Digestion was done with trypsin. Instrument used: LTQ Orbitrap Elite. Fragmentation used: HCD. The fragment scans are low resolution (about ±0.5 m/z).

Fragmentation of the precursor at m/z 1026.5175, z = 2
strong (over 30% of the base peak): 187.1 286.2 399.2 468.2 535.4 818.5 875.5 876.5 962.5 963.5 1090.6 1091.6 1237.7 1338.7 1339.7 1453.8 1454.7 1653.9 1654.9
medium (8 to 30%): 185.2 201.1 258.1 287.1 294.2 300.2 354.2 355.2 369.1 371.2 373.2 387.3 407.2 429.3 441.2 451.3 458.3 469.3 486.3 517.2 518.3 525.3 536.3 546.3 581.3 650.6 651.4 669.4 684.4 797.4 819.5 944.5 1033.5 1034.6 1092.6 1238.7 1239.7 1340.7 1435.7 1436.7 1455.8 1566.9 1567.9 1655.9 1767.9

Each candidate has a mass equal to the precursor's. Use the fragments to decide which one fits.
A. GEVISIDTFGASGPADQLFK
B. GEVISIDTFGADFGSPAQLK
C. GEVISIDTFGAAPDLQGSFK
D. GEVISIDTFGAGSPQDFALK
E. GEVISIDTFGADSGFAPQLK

GEVISIDTFGASGPADQLFK, listed as A.

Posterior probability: 99%
Assigned peaks:
286.2,b3
1090.6,y11
1453.8,y14
1091.6,y11 M+1
962.5,y9 or b9
875.5,y8
1454.7,y14 M+1
1237.7,y12
535.4,y4
187.1,b2
1653.9,y16
818.5,y7
1654.9,y16 M+1
1339.7,y13 M+1
1338.7,y13
468.2,b5-18
399.2,b4
876.5,y8 M+1
1238.7,y12 M+1
1033.5,y10
294.2,y2
1566.9,y15
486.3,b5
1034.6,y10 M+1
819.5,y7 M+1
581.3,b6-18
650.6,y5
518.3,y4-17
536.3,y4 M+1
407.2,y3
1567.9,y15 M+1
469.3,b5-18 M+1
258.1,a3
458.3,a5
797.4,b8-18
371.2,a4
1435.7,y14-18
517.2,y10^2+ or y4-18
944.5,b9-18 or y9-18